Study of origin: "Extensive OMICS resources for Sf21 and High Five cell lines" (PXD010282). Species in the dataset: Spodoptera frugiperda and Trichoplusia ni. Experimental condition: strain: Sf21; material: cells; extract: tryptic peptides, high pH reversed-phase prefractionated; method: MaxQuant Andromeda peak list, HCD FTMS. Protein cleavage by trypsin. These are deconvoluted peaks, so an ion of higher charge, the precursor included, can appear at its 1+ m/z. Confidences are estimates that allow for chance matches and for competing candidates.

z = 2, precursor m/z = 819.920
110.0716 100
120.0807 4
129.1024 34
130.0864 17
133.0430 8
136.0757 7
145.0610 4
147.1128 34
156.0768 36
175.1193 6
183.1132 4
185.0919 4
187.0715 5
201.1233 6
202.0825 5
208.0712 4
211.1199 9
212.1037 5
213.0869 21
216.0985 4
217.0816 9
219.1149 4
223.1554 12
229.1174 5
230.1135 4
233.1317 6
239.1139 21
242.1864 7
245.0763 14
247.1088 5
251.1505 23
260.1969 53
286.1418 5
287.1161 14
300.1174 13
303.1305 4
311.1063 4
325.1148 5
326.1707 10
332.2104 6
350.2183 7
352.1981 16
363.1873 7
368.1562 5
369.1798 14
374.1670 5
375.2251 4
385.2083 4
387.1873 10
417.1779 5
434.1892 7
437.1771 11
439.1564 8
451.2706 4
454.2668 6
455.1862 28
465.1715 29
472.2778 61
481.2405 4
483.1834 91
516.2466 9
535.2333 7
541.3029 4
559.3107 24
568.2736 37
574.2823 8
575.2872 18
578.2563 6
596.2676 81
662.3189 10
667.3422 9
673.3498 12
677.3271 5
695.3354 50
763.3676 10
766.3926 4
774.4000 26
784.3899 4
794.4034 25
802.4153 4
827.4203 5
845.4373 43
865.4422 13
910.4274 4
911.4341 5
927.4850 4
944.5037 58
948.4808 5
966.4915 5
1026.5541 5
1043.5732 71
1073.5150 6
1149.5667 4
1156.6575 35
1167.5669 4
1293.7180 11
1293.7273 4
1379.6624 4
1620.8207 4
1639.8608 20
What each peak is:
* 147.1128 = y1 +K
* 260.1969 = y2 +L
* 375.2251 = y3 +D
* 472.2778 = y4 +P
* 559.3107 = y5 +S
* 673.3498 = y6 +N
* 774.4000 = y7 +T
* 845.4373 = y8 +A
* 944.5037 = y9 +V
* 1043.5732 = y10 +V
* 1156.6575 = y11 +L
* 1293.7180 = y12 +H
* 245.0763 = b2 +DE
* 483.1834 = b4 +TH
* 596.2676 = b5 +L
* 695.3354 = b6 +V
* 794.4034 = b7 +V
* 865.4422 = b8 +A
* 966.4915 = b9 +T
* 1167.5669 = b11 +NS
* 129.1024 = y1-H2O
* 130.0864 = y1-NH3
* 242.1864 = y2-H2O
* 454.2668 = y4-H2O
* 541.3029 = y5-H2O
* 827.4203 = y8-H2O
* 927.4850 = y9-NH3
* 1026.5541 = y10-NH3
* 465.1715 = b4-H2O
* 578.2563 = b5-H2O
* 677.3271 = b6-H2O
* 948.4808 = b9-H2O
* 217.0816 = a2
* 455.1862 = a4
* 568.2736 = a5
* 667.3422 = a6
* 185.0919 = int(SP)
* 201.1233 = int(DL-CO)
* 202.0825 = int(NS)
* 211.1199 = int(TH-CO)
* 213.0869 = int(PD)
* 216.0985 = int(TN)
* 223.1554 = int(HL-CO)
* 229.1174 = int(DL)
* 239.1139 = int(TH)
* 251.1505 = int(HL)
* 300.1174 = int(SPD)
* 303.1305 = int(TNS)
* 326.1707 = int(PDL)
* 350.2183 = int(HLV)
* 352.1981 = int(THL)
* 368.1562 = int(ETH)
* 374.1670 = int(ATNS)
* 481.2405 = int(ETHL)
* 110.0716 = imm(H)
First choice: DETHLVVATNSPDLK, probability 99%
Mods: none
Molecular formula: C70H115N19O26
Calculated monoisotopic mass: 1637.8261 Da
Explained intensity: 78%